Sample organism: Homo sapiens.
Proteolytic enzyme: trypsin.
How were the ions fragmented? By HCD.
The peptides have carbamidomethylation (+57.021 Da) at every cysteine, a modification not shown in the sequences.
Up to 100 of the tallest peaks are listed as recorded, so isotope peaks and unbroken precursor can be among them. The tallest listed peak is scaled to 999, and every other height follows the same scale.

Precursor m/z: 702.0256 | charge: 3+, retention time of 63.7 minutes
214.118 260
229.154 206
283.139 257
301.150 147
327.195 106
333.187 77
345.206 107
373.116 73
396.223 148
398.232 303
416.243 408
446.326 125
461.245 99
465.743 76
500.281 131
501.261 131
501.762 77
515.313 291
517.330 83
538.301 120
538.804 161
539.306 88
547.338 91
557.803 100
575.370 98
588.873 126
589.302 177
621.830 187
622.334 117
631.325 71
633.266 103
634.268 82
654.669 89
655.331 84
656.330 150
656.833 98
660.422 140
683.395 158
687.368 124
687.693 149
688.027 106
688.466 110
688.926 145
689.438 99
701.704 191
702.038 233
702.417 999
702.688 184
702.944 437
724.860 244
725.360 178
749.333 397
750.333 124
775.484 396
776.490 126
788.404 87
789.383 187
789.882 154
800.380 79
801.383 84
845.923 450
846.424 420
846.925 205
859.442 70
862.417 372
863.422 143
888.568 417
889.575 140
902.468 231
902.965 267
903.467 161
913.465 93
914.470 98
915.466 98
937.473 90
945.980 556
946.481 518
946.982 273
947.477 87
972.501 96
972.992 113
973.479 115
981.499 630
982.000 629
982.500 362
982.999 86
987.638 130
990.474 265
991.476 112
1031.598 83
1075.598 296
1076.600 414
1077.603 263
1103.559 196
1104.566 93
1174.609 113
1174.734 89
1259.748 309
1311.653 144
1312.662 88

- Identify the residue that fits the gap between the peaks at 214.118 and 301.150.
  The two peaks differ by 87.032; this matches serine (S), residue mass 87.032.

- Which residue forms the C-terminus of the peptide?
  Residue: arginine (R).

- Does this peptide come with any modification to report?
  Yes, it carries carbamylation on the N-terminus.

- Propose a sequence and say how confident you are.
  (carb)-VASLLEHHALQLCQQTGR
Assignment confidence: 99%
Lower-ranked matches: none in contention

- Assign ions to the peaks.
  y17++	981.499
y17++ isotope	982.000
y16++	945.980
y16++ isotope	946.481
y14++	845.923
y14++ isotope	846.424
y6	749.333
y7	862.417
y17++ 2nd isotope	982.500
y16++ 2nd isotope	946.982
y15++ isotope	902.965
y8	990.474
b2	214.118
b3-H2O	283.139
y12++	724.860
y15++	902.468
y14++ 2nd isotope	846.925
y9	1103.559
b11++	621.830
y13++	789.383
y12++ isotope	725.360
y5	589.302
y15++ 2nd isotope	903.467
y13++ isotope	789.882
y11++	656.330
b4-H2O	396.223
b3	301.150
y11	1311.653
y7 isotope	863.422
b9++	501.261
y6 isotope	750.333
b11++ isotope	622.334
y8 isotope	991.476
b10++	557.803
y4	461.245
y11++ isotope	656.833
y17-H2O++	972.501
y9 isotope	1104.566
y16-NH3++	937.473
y17+++	654.669
y11 isotope	1312.662
y16++ 3rd isotope	947.477
y17++ 3rd isotope	982.999
y3	333.187
b9++ isotope	501.762
b8++	465.743